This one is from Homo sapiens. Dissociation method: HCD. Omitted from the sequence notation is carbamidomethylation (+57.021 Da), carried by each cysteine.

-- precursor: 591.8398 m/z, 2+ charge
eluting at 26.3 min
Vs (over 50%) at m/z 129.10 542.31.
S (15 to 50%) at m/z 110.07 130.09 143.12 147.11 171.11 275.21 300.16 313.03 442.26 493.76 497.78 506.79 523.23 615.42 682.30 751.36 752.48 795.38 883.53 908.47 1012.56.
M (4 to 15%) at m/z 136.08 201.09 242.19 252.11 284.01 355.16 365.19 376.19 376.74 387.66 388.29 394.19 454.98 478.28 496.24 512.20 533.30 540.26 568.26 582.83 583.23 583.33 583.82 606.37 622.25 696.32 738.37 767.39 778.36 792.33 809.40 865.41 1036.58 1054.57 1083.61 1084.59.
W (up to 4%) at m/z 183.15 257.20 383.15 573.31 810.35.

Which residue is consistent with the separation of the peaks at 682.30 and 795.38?
Taking the difference yields 113.08, in agreement with leucine or isoleucine (L/I), residue mass 113.08.

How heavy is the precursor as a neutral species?
1181.665 Da, the result of (m/z minus 1.00728) times 2.

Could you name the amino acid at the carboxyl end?
Lysine, K.

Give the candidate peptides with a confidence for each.
VAEMHNILKK
Conf.: secure, 99%

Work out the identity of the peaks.
Imm-H 110.07
y1-H2O+ 129.10
y1-NH3+ 130.09
a2+ 143.12
y1+ 147.11
b2+ 171.11
int(AE) 201.09
int(LK) 242.19
int(HN) 252.11
y2-H2O+ 257.20
y2+ 275.21
b3+ 300.16
int(HNI) 365.19
y6++ 376.74
int(MHN) 383.15
y3+ 388.29
y7++ 442.26
int(HNIL) 478.28
int(MHNI) 496.24
y8-H2O++ 497.78
y8++ 506.79
y9-H2O++ 533.30
a5+ 540.26
y9++ 542.31
b5+ 568.26
p-H2O++ 582.83
p-NH3++ 583.33
y5+ 615.42
b6+ 682.30
y6+ 752.48
a7+ 767.39
b7-NH3+ 778.36
b7+ 795.38
y7+ 883.53
b8+ 908.47
y8+ 1012.56
y9+ 1083.61